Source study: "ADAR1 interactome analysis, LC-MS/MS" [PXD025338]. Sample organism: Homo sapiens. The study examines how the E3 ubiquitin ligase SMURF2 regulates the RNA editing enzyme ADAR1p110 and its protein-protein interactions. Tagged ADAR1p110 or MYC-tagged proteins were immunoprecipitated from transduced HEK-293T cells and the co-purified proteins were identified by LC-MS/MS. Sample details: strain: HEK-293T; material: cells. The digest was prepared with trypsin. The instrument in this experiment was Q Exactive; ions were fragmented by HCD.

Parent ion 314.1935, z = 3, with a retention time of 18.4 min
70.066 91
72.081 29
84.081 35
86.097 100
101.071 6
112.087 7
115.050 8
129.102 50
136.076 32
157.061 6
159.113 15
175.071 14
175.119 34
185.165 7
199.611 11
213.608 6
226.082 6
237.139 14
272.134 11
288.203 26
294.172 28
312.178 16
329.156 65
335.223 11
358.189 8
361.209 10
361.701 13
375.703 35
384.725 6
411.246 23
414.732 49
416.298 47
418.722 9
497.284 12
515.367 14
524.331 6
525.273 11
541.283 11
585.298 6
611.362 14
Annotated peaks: y1 +R at 175.119, y2 +L at 288.203, y3 +K at 416.298, y4 +V at 515.367, y6 2+ +GP at 335.223, b2 +RN[Deamidated] at 272.134, b3 +G at 329.156, b4 2+ +P at 213.608, b5 +V at 525.273, a5 at 497.284, imm(P) at 70.066, imm(V) at 72.081, imm(K-NH3) at 84.081, imm(L/I) at 86.097, imm(R-NH3) at 112.087
Candidates:
1. RN[Deamidated]GPVKLR: 0.99
Modifications: deamidation on N2
Chemical formula: C40H73N15O11
Theoretical neutral mass: 939.5614 Da
Error: -2.9 ppm
Explained intensity: 55%
Backbone bonds with an ion: 6 of 7
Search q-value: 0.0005
Protein: E3 ubiquitin-protein ligase SMURF2 (SMURF2, Q9HAU4)
Precursor neutral mass: 939.559 Da